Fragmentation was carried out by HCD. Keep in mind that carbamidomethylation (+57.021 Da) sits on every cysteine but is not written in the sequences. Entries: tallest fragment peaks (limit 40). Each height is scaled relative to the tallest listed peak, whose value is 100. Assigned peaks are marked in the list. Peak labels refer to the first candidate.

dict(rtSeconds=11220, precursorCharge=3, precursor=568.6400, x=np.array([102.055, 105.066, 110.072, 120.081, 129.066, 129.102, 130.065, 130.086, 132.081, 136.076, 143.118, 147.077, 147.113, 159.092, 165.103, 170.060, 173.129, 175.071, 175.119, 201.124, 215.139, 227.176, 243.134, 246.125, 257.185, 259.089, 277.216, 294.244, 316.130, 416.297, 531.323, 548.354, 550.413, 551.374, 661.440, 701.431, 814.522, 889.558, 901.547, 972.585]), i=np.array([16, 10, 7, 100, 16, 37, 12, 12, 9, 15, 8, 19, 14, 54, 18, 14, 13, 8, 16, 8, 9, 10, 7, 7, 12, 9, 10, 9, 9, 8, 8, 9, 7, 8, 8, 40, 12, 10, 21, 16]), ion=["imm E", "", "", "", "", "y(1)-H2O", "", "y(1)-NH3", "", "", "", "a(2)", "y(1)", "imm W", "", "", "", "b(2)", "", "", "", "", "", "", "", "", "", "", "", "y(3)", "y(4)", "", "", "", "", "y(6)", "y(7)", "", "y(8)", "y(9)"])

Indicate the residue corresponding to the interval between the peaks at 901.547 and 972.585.
Observed difference: 71.038. Matching residue: alanine (A). Residue mass: 71.037.

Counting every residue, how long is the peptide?
A total of 15 residues.

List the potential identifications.
SSWEELASLGLDRLK (prob. 99%)

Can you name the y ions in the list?
y1, y3, y4, y6, y7, y8 and y9.

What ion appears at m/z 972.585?
For m/z 972.585, the assignment is y(9): the last 9 residues (ASLGLDRLK), charge 1+.

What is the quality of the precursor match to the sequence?
The calculated m/z is 568.6369, so the error is +5.4 ppm.

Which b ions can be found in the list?
b2.